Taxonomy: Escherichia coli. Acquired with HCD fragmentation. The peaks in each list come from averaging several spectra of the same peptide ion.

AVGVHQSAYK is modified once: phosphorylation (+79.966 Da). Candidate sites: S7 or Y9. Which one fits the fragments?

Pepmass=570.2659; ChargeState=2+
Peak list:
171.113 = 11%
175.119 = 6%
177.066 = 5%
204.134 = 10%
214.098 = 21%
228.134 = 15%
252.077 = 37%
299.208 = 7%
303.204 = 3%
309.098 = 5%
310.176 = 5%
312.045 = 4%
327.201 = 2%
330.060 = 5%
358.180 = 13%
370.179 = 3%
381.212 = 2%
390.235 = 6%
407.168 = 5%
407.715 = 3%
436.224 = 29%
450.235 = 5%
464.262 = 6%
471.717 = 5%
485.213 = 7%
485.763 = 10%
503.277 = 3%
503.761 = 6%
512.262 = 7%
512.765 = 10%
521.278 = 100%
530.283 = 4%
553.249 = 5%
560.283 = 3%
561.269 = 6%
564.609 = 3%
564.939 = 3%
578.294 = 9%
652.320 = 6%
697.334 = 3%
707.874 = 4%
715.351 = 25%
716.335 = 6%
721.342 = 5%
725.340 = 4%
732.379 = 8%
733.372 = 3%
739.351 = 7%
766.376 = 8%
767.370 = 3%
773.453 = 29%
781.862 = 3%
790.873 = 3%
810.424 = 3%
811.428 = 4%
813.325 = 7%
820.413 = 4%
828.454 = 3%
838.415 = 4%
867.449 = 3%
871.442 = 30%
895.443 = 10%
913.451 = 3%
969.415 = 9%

The signal assigned to y2 at 310.176 and y3 at 381.212 is compatible with S7 and not with Y9. The modification is assigned to S7: AVGVHQS(ph)AYK.

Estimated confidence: 99%
Peak labels: y2 at 310.176, y3 at 381.212, y6 at 813.325, y6^2 at 407.168, y8 at 969.415, y8^2 at 485.213, b2 at 171.113, b3 at 228.134, b4 at 327.201, b5 at 464.262, y4-H3PO4 at 450.235, y5-H3PO4 at 578.294, y6-H3PO4 at 715.351, y6-H3PO4^2 at 358.180, y7-H3PO4^2 at 407.715, y8-H3PO4 at 871.442, y8-H3PO4^2 at 436.224, y9-H3PO4^2 at 485.763, b8-H3PO4 at 732.379, b9-H3PO4 at 895.443, a4 at 299.208, parent-H3PO4^2 at 521.278, b8-H3PO4+i at 733.372